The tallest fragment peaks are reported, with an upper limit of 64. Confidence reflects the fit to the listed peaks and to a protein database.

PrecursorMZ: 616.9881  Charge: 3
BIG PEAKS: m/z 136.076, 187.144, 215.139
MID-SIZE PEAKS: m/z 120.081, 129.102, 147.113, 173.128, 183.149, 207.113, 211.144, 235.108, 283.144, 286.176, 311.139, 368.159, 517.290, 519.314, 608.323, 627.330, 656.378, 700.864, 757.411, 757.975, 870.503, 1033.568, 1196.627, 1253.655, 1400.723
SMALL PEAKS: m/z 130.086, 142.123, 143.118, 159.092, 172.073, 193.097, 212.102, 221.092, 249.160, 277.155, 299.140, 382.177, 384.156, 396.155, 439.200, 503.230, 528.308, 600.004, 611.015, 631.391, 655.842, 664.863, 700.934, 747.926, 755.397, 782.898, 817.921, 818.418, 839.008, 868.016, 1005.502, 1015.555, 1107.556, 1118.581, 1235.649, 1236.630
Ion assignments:
y1 +K 147.113
y5 519.314
y6 +H 656.378
y8 +LT 870.503
y9 +Y 1033.568
y9++ 517.290
y10 +Y 1196.627
y11 +G 1253.655
y11++ 627.330
y12 +F 1400.723
y12++ 700.864
y14++ +AY 817.921
b2 +TL 215.139
b3 +A 286.176
y1-H2O 129.102
y1-NH3 130.086
y9-H2O 1015.555
y11-H2O 1235.649
y11-NH3 1236.630
a2 187.144
internal GY-CO 193.097
internal AY-CO 207.113
internal GY 221.092
internal AY 235.108
internal YL-CO 249.160
internal YL 277.155
internal YF-CO 283.144
internal YF 311.139
internal YFG 368.159
internal AYF 382.177
internal GYY 384.156
internal AYFG 439.200
F immonium 120.081
Y immonium 136.076
y14++ isotope 818.418
Ranking:
#1 TLAYFGYYLTHTGTLK, 0.99
Mass error: -1.8 ppm
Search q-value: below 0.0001
Measured neutral mass: 1847.942 Da
Stretches of unproven order: T1-L2, L9-T10, T12-L15

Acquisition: The digest was prepared with trypsin. Run on Orbitrap Exploris 480, fragmented with HCD.